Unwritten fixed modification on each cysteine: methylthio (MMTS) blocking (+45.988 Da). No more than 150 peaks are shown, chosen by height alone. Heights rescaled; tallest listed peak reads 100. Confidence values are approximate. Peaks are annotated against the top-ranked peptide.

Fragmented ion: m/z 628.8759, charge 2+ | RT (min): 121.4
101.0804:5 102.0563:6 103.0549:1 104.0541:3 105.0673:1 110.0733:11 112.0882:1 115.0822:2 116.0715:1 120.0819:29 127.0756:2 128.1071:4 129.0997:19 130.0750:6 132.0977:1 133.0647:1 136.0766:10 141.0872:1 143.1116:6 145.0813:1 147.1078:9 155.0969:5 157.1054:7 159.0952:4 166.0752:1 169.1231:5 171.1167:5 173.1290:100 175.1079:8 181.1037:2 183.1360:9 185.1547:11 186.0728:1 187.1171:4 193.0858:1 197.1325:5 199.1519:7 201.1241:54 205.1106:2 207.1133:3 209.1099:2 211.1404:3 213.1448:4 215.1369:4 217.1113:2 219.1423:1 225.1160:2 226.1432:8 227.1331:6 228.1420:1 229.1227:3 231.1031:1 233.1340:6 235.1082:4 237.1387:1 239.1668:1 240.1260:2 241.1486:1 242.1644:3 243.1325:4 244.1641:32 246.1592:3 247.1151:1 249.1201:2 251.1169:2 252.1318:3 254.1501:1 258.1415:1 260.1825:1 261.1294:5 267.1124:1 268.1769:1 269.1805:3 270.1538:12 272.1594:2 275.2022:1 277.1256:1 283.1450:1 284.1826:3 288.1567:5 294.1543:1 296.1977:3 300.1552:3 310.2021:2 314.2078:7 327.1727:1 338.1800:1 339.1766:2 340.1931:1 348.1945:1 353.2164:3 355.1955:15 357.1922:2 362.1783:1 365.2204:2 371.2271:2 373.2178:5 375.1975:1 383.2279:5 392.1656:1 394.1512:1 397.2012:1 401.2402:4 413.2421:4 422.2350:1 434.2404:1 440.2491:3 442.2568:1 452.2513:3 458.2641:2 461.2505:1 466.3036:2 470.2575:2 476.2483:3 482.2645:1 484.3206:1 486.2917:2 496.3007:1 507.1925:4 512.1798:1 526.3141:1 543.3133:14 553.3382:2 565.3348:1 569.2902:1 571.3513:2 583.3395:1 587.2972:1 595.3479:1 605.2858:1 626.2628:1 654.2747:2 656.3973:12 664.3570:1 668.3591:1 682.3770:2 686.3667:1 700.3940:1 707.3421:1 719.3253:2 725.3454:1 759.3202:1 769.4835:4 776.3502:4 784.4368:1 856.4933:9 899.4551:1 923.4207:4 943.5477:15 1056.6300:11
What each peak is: 173.13 a2 | 201.12 b2 | 244.16 y2 | 355.20 y3-H2O | 943.55 y9 | 543.31 y5 | 656.40 y6 | 1056.63 y10 | 314.21 b3 | 102.06 immonium E | 383.23 b4-H2O | 288.16 internal LSS | 215.14 internal LE-CO | 401.24 b4 | 243.13 internal LE | 413.24 internal IGLE | 769.48 y7 | 296.20 b3-H2O | 300.16 internal GLE | 371.23 internal SIIG | 470.26 b5-H2O | 486.29 y4 | 583.34 b6-H2O
Ranked matches: {"SILSSIIGLEPK": "99%"}
Modifications: none | Mass error: -1.2 ppm | Bonds covered: 8 of 11

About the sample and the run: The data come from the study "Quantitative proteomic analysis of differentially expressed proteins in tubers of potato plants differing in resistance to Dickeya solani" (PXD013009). Derived from Solanum tuberosum. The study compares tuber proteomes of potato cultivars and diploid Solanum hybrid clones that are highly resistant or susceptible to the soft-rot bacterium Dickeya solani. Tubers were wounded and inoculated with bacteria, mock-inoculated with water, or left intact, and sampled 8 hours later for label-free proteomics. Conditions of this sample: material: tuber tissue. For digestion, trypsin was used. Mass spectrometer used: Q Exactive.